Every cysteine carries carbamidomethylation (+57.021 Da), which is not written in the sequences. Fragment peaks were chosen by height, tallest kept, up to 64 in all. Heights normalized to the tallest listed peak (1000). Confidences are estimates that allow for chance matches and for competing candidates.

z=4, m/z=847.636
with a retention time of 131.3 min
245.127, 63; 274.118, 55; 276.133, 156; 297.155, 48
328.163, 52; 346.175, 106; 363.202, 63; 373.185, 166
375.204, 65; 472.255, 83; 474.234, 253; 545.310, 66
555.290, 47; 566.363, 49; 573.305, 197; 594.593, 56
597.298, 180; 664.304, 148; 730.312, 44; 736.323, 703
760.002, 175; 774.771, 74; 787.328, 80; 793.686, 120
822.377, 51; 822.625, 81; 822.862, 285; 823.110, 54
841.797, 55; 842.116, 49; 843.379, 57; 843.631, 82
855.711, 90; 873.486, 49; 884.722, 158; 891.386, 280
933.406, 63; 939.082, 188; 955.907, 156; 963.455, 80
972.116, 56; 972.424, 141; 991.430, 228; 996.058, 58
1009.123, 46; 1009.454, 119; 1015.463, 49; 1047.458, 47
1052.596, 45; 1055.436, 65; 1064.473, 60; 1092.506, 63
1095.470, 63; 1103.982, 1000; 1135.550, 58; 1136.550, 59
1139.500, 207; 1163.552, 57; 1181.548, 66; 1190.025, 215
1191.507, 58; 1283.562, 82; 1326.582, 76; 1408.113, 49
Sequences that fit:
- TPFQVYSWTAPQAEHAMDCVRAEDAYTSR | 99%
Modified residues: only the fixed ones
Chemical formula: C147H215N41O48S2
Monoisotopic mass: 3386.5085 Da
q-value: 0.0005
Neutral mass: 3386.515 Da
Residues the ladder does not order: T1-F3, P11-Q12, A16-D18, C19-D24, A25-Y26, T27-R29
Peak annotations:
mz,ion
245.127,y2-NH3
274.118,internal-SW
276.133,internal-FQ
297.155,internal-APQ
328.163,b3-H2O
346.175,b3
363.202,y3
373.185,internal-PFQ
375.204,internal-FQV
472.255,internal-PFQV
474.234,b4
545.310,a5
555.290,b5-H2O
573.305,b5
594.593,y15 3+
597.298,y5
664.304,y11 2+
736.323,y19 3+
760.002,y20 3+
793.686,y21 3+
822.862,y14 2+
843.379,precursor-NH3 4+
843.631,precursor-NH3 4+ M+1
855.711,y22 3+
884.722,y23 3+
891.386,y15 2+
939.082,y24 3+
955.907,y16 2+
991.430,y17 2+
1092.506,b9-H2O
1095.470,y19-NH3 2+
1103.982,y19 2+
1139.500,y20 2+
1163.552,b10-H2O
1190.025,y21 2+
1326.582,y23 2+
1408.113,y24 2+

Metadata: Organisms in this study: Homo sapiens and Mus musculus. Proteins were digested with trypsin. The peptides were measured on Q Exactive.